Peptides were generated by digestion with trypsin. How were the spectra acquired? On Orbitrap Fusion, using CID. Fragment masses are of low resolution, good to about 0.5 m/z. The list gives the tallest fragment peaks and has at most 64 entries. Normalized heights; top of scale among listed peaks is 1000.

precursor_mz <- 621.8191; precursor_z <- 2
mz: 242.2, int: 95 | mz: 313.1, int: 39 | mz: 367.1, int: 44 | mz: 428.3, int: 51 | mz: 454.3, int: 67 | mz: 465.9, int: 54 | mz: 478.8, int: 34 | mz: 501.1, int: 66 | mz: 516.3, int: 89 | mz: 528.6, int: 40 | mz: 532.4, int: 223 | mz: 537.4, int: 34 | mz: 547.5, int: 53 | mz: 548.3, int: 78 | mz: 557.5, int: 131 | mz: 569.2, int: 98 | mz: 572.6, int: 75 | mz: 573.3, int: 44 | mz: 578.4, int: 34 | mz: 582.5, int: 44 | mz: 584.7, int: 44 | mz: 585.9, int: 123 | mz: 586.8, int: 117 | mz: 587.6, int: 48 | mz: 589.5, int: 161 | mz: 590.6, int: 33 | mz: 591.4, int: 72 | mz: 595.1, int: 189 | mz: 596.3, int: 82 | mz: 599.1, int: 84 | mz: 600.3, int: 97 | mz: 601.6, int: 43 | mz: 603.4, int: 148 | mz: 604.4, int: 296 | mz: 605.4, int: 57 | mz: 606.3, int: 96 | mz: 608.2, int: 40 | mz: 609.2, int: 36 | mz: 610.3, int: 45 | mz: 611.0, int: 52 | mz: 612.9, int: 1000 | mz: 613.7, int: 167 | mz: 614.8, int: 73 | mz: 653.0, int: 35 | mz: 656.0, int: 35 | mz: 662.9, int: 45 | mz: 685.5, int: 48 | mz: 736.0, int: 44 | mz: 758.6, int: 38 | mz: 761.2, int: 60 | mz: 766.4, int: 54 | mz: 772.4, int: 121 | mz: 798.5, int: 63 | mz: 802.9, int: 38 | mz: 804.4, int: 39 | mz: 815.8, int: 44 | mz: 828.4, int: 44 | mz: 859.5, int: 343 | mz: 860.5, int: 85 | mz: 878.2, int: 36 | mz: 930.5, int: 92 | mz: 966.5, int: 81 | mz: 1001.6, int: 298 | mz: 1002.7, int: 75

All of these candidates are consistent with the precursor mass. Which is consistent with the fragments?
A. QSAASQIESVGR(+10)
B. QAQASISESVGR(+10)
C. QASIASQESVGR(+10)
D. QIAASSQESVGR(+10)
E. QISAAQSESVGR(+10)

Best fit: D
Matched b and y ion counts: 8 for A, 6 for B, 8 for C, 12 for D and 8 for E.

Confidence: high
Identified fragments: 242.2 -> y2 or b2, 428.3 -> y4, 454.3 -> b5-NH3, 612.9 -> prec-H2O++, 685.5 -> y6, 772.4 -> y7, 798.5 -> b8-NH3, 859.5 -> y8, 860.5 -> y8 13C, 930.5 -> y9, 1001.6 -> y10 or b10